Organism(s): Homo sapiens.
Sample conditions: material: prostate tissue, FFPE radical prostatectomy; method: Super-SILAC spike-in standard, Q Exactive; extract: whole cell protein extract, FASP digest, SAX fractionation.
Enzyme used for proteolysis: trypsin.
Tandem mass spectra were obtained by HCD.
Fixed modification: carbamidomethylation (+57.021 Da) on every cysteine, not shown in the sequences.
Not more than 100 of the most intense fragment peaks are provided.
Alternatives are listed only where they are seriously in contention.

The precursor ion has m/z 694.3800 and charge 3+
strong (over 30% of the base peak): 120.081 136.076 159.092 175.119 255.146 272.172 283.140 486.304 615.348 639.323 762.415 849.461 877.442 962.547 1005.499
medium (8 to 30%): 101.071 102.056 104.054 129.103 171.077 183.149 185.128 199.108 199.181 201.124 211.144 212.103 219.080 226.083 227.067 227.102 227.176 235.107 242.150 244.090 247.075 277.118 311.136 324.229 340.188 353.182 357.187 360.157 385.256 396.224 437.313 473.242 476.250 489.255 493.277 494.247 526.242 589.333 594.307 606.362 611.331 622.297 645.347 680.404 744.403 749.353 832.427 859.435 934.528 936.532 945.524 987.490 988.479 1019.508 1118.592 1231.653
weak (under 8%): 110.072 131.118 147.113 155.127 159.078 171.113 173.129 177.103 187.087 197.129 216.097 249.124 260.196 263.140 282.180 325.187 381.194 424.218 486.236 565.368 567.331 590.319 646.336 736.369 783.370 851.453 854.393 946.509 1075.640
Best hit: IGWPNAPILIQDFETLPR selected as M+1
P(correct): 0.90
Other candidates: none
PTMs: none
Monoisotopic mass: 2079.1153 Da
Matched intensity: 70%
Backbone bonds with an ion: 13 of 17
Source protein: von Willebrand factor (VWF, P04275)
Residues: 1642-1659
Taxon: Homo sapiens
Fragment assignments: imm. Q = 101.071, imm. E = 102.056, imm. F = 120.081, imm. W = 159.092, b_2 = 171.113, y_1 = 175.119, int(PI-CO) = 183.149, int(IL-CO) = 199.181, int(PI) = 211.144, int(PN) = 212.103, int(IL) = 227.176, int(IQ) = 242.150, int(FE-CO) = 249.124, y_2-NH3 = 255.146, y_2 = 272.172, int(FE) = 277.118, int(API) = 282.180, int(PNA) = 283.140, int(PIL) = 324.229, b_3 = 357.187, y_3 = 385.256, int(NAPI) = 396.224, int(PILI) = 437.313, y_4 = 486.304, int(PNAPI) = 493.277, y_8-H2O(2+) = 494.247, int(PILIQ) = 565.368, int(PNAPIL) = 606.362, a_6 = 611.331, y_5 = 615.348, b_6-NH3 = 622.297, b_6 = 639.323, y_6-H2O = 744.403, y_6 = 762.415, b_8-NH3 = 832.427, b_8 = 849.461, y_7-H2O = 859.435, y_7 = 877.442, b_9-NH3 = 945.524, y_16-H2O(2+) = 946.509, b_9 = 962.547, y_8-H2O = 987.490, y_8-NH3 = 988.479, y_8 = 1005.499, b_10 = 1075.640, y_9 = 1118.592